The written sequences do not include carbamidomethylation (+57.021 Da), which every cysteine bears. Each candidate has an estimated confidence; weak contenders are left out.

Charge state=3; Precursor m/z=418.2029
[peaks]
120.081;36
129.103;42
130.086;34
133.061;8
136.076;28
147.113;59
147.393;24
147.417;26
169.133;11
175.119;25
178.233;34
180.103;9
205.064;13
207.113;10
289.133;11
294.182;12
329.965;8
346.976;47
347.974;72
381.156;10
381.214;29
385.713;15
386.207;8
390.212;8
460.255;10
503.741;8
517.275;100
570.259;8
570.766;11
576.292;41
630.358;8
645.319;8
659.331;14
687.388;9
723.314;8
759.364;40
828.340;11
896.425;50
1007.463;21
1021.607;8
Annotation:
147.113	y1
294.182	y2
381.214	y3
645.319	y5
759.364	y6
896.425	y7
570.259	y9(2+)
129.103	y1-H2O
130.086	y1-NH3
1007.463	y8-NH3
503.741	y8-H2O(2+)
120.081	F immonium
136.076	Y immonium
Matches:
  LDQHNTYSFK (firm, 99%)
Chemical formula: C56H81N15O18
Matched intensity: 40%
Bonds covered: 7 of 9
Precursor neutral mass: 1251.587 Da

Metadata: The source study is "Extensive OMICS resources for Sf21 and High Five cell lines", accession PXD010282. Species listed for the study: Spodoptera frugiperda and Trichoplusia ni. Recorded for this sample: strain: High Five; material: cells; extract: tryptic peptides, high pH reversed-phase prefractionated; method: MaxQuant Andromeda peak list, HCD FTMS. The peptides result from digestion with trypsin. Note that fragments of known charge are reported as if singly charged.